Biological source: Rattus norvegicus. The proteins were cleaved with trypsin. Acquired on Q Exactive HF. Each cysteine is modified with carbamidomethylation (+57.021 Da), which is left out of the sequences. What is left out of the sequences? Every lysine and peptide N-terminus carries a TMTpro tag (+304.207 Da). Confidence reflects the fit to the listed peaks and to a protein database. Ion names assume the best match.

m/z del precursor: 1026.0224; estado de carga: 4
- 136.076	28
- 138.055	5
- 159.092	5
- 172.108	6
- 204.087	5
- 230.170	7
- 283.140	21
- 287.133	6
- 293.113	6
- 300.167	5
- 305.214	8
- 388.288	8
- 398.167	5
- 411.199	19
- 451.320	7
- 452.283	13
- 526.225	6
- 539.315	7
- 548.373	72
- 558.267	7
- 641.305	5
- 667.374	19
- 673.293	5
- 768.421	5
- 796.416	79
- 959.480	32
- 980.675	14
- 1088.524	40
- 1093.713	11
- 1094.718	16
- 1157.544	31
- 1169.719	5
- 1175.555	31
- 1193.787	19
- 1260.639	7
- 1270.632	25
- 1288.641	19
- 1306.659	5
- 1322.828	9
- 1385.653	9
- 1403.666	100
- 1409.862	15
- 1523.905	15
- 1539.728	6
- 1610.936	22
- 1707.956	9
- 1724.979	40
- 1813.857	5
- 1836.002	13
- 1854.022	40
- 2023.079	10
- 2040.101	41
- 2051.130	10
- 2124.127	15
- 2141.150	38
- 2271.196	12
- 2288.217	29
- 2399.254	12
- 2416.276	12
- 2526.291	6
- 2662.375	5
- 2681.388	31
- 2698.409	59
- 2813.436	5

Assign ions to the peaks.
451.320  y1
548.373  y2
980.675  y3
1094.718  y4
1193.787  y5
1322.828  y6
1409.862  y7
1523.905  y8
1610.936  y9
1724.979  y10
1854.022  y11
2040.101  y12
2141.150  y13
2288.217  y14
2416.276  y15
2698.409  y18
2813.436  y19
452.283  b1
539.315  b2
667.374  b3
796.416  b4
959.480  b5
1088.524  b6
1175.555  b7
1288.641  b8
1403.666  b9
1813.857  b13
1707.956  y10-NH3
1836.002  y11-H2O
2023.079  y12-NH3
2124.127  y13-NH3
2271.196  y14-NH3
2399.254  y15-NH3
2681.388  y18-NH3
1157.544  b7-H2O
1270.632  b8-H2O
1385.653  b9-H2O
1539.728  b11-H2O
768.421  a4
1260.639  a8
283.140  PGQ internal
293.113  EY internal
398.167  DPGQ internal
411.199  PGQQ internal
558.267  PGQQF internal
136.076  imm(Y)
159.092  imm(W)
305.214  cleaved tag

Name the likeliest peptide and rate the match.
- FSQEYESIDPGQQFTWENSNSEVNKPK (prob. 0.99)

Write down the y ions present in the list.
y1, y2, y3, y4, y5, y6, y7, y8, y9, y10, y11, y12, y13, y14, y15, y18 and y19.

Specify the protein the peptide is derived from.
Receptor-type tyrosine-protein phosphatase F (Ptprf, Q64604), residues 1343 to 1369 (not unique: other genes encoding it, 2).

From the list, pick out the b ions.
b1, b2, b3, b4, b5, b6, b7, b8, b9 and b13.